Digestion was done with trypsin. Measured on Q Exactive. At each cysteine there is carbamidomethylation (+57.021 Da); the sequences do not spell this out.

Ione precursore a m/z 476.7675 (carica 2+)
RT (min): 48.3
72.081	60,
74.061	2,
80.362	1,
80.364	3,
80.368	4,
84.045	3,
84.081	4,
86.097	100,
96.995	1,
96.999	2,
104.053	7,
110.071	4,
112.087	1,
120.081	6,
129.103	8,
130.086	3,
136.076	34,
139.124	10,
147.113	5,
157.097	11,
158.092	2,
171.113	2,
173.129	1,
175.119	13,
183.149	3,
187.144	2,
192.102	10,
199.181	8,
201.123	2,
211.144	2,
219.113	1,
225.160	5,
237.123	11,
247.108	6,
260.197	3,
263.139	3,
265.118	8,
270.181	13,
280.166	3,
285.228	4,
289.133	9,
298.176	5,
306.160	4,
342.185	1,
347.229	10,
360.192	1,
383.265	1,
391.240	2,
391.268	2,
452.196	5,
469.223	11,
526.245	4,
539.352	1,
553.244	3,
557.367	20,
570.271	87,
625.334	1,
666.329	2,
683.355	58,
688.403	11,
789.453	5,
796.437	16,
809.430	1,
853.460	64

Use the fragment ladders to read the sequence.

For precursor m/z 476.7675 and charge 2+: neutral mass 951.520 Da.

y series | from C-terminus | start H2O + H+ (19.018):
y1 175.119: +156.101 = R
y2 306.160: +131.041 = M
y3 469.223: +163.063 = Y
y4 570.271: +101.048 = T
y5 683.355: +113.084 = L/I
y6 796.437: +113.082 = L/I
y7 853.460: +57.023 = G
End of the y ladder to MH+: 99.07 = V

Here is the b series, read from the N-terminus and starting from a proton (1.007):
b? 157.097: +156.090 = a gap (could be R, or G + V, in either order)
b? 270.181: +113.084 = L/I
b? 383.265: +113.084 = L/I

The matching sequence is VGLITYMR, which has a calculated mass of 951.521 Da. The mass differences alone cannot distinguish L from I.

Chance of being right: 0.99
What each peak is: 72.08 [imm V], 74.06 [imm T], 86.10 [imm L/I], 104.05 [imm M], 112.09 [imm R-NH3], 129.10 [a2+], 136.08 [imm Y], 157.10 [b2+], 158.09 [y1-NH3+], 171.11 [internal GL], 175.12 [y1+], 237.12 [internal TY-CO], 247.11 [internal TY-H2O], 265.12 [internal TY], 270.18 [b3+], 289.13 [y2-NH3+], 306.16 [y2+], 383.27 [b4+], 452.20 [y3-NH3+], 469.22 [y3+], 553.24 [y4-NH3+], 570.27 [y4+], 666.33 [y5-NH3+], 683.36 [y5+], 796.44 [y6+], 853.46 [y7+]